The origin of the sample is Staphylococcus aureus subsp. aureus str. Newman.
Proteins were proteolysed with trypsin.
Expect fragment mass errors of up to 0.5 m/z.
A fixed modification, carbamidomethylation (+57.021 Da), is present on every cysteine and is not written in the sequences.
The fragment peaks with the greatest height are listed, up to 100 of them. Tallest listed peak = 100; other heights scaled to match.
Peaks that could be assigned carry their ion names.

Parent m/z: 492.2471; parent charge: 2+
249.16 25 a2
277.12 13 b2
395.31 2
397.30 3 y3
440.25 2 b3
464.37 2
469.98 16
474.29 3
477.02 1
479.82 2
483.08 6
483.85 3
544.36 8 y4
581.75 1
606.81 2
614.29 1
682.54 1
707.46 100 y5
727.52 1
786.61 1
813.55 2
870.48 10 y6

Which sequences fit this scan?
LYYFSYK - 99%